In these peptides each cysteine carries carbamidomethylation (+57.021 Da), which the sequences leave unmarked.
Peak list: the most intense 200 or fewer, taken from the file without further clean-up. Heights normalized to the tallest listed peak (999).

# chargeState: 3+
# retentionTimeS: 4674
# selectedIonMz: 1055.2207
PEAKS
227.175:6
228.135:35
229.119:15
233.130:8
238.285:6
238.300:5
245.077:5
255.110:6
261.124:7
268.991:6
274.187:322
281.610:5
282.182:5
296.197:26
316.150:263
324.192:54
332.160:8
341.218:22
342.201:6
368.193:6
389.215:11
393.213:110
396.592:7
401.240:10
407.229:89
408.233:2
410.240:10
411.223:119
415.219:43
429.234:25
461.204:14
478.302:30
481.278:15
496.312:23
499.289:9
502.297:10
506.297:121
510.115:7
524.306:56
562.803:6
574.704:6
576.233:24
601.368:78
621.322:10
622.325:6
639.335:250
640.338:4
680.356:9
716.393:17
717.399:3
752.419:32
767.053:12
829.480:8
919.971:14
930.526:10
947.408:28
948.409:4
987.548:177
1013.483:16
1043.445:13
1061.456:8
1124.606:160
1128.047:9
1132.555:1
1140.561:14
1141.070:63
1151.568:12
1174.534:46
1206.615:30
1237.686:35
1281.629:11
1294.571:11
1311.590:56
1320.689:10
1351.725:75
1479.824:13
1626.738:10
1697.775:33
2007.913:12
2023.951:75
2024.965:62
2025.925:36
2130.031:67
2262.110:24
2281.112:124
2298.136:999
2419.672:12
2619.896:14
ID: not identified
Precursor neutral mass: 3162.640 Da

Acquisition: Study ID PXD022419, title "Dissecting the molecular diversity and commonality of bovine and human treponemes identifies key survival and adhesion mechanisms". Recorded for this sample: organism: Treponema phagedenis; material: cell pellet. Digestion of the proteins employed trypsin. Spectrometer: Q Exactive.